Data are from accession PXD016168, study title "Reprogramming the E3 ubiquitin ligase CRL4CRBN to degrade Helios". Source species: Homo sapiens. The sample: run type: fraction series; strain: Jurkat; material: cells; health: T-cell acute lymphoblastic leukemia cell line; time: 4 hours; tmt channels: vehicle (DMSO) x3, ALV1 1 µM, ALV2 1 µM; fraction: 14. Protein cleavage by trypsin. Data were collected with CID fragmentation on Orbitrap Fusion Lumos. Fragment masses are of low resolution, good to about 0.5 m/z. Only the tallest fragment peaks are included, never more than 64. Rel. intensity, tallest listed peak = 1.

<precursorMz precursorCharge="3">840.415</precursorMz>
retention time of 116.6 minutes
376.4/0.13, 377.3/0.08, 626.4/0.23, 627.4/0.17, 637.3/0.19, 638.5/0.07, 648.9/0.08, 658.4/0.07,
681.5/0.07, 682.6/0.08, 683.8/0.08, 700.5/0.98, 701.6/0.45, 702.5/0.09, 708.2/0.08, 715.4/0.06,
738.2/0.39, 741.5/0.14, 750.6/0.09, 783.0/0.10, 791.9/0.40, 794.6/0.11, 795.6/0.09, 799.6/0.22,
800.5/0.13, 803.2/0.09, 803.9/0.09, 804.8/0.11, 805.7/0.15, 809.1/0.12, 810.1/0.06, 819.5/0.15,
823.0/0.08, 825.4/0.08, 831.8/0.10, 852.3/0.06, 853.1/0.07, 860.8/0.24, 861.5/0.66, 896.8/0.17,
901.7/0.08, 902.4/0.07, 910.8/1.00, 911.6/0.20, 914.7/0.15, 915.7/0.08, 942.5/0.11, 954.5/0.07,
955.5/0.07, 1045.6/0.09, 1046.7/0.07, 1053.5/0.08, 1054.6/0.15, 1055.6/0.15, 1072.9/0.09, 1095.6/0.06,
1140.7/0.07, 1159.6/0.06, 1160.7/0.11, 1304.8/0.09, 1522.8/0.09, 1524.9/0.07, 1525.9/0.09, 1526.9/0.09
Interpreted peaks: y1+ 376.4; y4+ 700.5; y5+ 799.6; y6+ 914.7; y7+ 1045.6; y8+ 1159.6; y9++ 648.9; y12++ 805.7; y14++ 942.5; b3+ 637.3; b10++ 738.2; b11++ 803.2; b12++ 860.8; b13++ 910.8; b16++ 1072.9; y4-H2O+ 682.6; b11-H2O++ 794.6; b3+ M+1 638.5; y4+ M+1 701.6; y5+ M+1 800.5; y6+ M+1 915.7; y7+ M+1 1046.7
Best hit: (tmt)-YEDIC(cam)PS(fo)THNMDVPNIK(tmt) - uncertain; alternatively (tmt)-YEDIC(cam)PST(fo)HNMDVPNIK(tmt) - outside chance
The fragments leave the site open.
Observed mass: 2518.223 Da